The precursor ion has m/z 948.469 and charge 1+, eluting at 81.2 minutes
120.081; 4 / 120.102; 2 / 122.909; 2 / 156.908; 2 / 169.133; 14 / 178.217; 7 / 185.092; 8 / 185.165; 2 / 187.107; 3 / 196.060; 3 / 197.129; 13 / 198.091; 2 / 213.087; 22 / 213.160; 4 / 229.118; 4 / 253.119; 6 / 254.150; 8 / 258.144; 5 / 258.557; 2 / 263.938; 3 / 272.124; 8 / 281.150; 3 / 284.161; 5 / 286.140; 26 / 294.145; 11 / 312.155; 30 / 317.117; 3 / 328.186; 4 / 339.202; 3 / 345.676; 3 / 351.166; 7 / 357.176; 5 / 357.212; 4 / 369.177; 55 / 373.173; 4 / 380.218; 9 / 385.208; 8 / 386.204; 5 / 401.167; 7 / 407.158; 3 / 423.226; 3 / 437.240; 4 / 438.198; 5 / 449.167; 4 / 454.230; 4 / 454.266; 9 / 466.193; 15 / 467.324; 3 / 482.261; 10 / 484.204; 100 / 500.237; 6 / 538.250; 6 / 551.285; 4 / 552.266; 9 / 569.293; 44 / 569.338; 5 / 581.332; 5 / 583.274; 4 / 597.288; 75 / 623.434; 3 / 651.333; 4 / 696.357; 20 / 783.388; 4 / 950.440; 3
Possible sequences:
1) DPVGDIVSF	confident
Modifications: none
Molecular formula: C43H65N9O15
Explained intensity: 76%
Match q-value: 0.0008
Organism: Homo sapiens
Measured neutral mass: 947.462 Da
Order not fixed by the main ion series: D1-P2
Identified fragments:
| m/z | ion |
|---|---|
| 120.08 | immonium F |
| 169.13 | internal PV-CO |
| 185.09 | a2 |
| 185.17 | internal IV-CO |
| 187.11 | internal VS |
| 197.13 | internal PV |
| 213.09 | b2 |
| 213.16 | internal IV |
| 229.12 | internal DI |
| 253.12 | y2 |
| 254.15 | internal PVG |
| 272.12 | internal VGD |
| 284.16 | a3 |
| 286.14 | internal GDI |
| 312.16 | b3 |
| 328.19 | internal DIV |
| 351.17 | b4-H2O |
| 369.18 | b4 |
| 385.21 | internal VGDI |
| 466.19 | b5-H2O |
| 482.26 | internal PVGDI |
| 484.20 | b5 |
| 569.29 | a6 |
| 581.33 | internal PVGDIV |
| 597.29 | b6 |
| 696.36 | b7 |
| 783.39 | b8 |

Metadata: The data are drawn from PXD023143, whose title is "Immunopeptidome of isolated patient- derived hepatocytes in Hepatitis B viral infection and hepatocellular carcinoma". Species sampled: Homo sapiens. Conditions of this sample: extract: HLA-I bound peptides (immunoprecipitation). Sample preparation did not include digestion with a protease. Spectra from Orbitrap Fusion Lumos, fragmentation method HCD.